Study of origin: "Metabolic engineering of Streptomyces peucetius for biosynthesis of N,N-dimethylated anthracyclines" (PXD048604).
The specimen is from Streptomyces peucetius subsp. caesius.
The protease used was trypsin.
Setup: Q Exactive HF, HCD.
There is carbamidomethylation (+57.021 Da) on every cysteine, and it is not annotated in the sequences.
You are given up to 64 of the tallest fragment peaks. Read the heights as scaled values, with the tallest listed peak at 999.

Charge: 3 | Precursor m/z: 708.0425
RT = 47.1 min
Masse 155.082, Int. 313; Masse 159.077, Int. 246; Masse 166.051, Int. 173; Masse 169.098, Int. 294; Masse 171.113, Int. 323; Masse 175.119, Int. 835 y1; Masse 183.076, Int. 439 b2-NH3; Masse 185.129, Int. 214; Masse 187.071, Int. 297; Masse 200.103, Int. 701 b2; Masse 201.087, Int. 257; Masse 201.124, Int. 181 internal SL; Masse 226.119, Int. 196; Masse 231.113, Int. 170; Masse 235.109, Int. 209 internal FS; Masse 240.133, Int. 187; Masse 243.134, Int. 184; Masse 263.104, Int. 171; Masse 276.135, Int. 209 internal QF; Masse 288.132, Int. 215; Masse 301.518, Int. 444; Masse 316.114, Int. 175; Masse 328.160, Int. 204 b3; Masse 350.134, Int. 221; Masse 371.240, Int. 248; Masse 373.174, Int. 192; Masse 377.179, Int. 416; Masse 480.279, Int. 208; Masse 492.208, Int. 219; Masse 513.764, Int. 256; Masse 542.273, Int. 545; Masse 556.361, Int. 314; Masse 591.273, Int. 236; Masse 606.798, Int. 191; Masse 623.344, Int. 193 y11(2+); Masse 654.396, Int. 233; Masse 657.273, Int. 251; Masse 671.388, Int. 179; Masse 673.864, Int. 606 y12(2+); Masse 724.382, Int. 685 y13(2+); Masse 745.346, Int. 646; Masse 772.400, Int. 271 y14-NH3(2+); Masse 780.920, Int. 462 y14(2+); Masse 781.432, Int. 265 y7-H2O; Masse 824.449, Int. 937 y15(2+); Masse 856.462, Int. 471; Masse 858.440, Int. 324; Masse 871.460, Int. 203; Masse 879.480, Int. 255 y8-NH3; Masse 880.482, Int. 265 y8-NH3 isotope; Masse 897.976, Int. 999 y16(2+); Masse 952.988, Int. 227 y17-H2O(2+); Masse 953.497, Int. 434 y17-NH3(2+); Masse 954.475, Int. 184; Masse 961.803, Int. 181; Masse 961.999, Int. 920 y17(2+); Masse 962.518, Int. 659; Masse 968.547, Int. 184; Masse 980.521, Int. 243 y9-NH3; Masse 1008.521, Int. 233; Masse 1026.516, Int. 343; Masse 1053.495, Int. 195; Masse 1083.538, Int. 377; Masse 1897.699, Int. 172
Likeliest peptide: AQQFSLTTTFTPSGRPNLR
Estimated probability: 0.90
Modifications: none; Calculated mass: 2121.0967 Da; Mass error: +4.2 ppm; Cleavages seen: 8 of 18; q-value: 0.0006; Protein: UPF0182 protein OGH68_24340 (OGH68_24340, A0ABY6II32); Order not shown by the fragments: A1-Q2, T9-L18